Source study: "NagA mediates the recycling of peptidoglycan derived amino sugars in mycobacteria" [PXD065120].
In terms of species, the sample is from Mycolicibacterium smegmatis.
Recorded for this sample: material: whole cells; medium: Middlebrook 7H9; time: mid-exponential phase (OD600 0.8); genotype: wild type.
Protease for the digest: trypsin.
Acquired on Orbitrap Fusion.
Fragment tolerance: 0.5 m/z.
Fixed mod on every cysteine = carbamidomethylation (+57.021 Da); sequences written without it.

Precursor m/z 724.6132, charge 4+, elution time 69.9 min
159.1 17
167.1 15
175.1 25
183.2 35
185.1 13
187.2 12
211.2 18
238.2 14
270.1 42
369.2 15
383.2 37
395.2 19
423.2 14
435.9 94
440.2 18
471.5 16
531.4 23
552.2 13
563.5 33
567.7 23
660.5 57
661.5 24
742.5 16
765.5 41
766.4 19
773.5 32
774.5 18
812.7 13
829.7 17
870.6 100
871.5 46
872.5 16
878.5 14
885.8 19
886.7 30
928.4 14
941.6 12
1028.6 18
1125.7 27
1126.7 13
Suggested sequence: LPGDPTVYPGHWYSAEPSAPLEEVKR
Confidence: 99%
Could also be: nothing close
Mods: none | Chemical formula: C133H195N33O40 | Monoisotopic mass: 2894.4239 Da | Precursor mass error: -0.1 ppm | Matched intensity: 66% | Cleavages seen: 12 of 25 | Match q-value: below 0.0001 | From protein: Glyoxalase II, GloB (MSMEI_1296, I7FXY9)
Labelled peaks:
159.1 17 imm. W
167.1 15 none
175.1 25 y1
183.2 35 a2
185.1 13 none
187.2 12 none
211.2 18 b2
238.2 14 none
270.1 42 none
369.2 15 none
383.2 37 b4
395.2 19 none
423.2 14 none
435.9 94 y7++
440.2 18 none
471.5 16 y8++
531.4 23 y4
552.2 13 none
563.5 33 y10++
567.7 23 none
660.5 57 y5
661.5 24 y5 13C
742.5 16 b13++
765.5 41 none
766.4 19 none
773.5 32 y6
774.5 18 y6 13C
812.7 13 none
829.7 17 none
870.6 100 y7
871.5 46 y7 13C
872.5 16 none
878.5 14 none
885.8 19 b16++
886.7 30 none
928.4 14 y25+++
941.6 12 y8
1028.6 18 y9
1125.7 27 y10
1126.7 13 y10 13C